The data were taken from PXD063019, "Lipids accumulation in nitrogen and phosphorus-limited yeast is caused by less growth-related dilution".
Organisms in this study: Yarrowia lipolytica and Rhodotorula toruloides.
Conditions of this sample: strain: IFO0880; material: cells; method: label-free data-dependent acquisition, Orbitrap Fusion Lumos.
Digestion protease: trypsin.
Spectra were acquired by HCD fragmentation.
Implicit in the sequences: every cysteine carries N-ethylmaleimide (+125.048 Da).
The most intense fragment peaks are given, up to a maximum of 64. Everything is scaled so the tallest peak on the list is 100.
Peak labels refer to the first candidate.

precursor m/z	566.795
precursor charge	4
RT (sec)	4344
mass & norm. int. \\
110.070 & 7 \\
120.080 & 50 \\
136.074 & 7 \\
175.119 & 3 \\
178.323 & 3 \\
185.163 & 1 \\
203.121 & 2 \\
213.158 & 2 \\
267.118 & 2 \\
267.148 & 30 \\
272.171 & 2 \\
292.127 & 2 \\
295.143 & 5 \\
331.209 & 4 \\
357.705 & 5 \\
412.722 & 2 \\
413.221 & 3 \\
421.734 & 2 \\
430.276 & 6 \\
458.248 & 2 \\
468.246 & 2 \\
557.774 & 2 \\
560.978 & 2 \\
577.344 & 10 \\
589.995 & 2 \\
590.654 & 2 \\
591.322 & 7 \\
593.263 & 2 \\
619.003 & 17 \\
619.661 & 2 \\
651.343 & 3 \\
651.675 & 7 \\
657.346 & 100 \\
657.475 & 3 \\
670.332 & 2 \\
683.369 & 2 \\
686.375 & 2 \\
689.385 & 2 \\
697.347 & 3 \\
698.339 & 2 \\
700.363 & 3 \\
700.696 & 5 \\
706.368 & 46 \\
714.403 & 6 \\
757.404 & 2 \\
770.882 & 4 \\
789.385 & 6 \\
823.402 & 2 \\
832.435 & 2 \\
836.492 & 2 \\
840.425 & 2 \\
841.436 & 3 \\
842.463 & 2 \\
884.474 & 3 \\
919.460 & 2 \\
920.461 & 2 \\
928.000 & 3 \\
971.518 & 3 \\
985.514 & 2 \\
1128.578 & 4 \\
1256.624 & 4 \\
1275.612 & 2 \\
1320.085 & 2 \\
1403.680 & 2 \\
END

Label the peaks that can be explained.
y1 +R 175.119, y3 +GV 331.209, y4 +V 430.276, y5 +F 577.344, y6 +H 714.403, y6++ 357.705, y7 +Q 842.463, y7++ 421.734, y10++ +PLE 591.322, y12++ +PV 689.385, y14+++ +FR 560.978, y15+++ +S 589.995, y16++ +S 928.000, y16+++ 619.003, y17++ +D 985.514, y17+++ 657.346, y18+++ +F 706.368, b2 +FF 295.143, b18+++ 697.347, y7-NH3++ 413.221, a2 267.148, PLEQ internal 468.246, imm. H 110.070, imm. F 120.080

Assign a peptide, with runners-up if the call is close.
FFDSSFRPVPLEQHFVGVR (0.99)

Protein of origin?
BY PROTMAP: gi|472584402|gb|EMS21996.1| DNA/RNA helicase, DEAD/DEAH box type [Rhodosporidium toruloides NP11] gi|647395260|emb|CDR36546.1| RHTO0S02e03576g1_1 [Rhodosporidium toruloides] (FGENESH: predicted gene_8.401, A0A0K3CJH8, Rhodotorula toruloides), residues 542 to 560 (shared; other genes: 1).

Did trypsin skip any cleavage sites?
None present.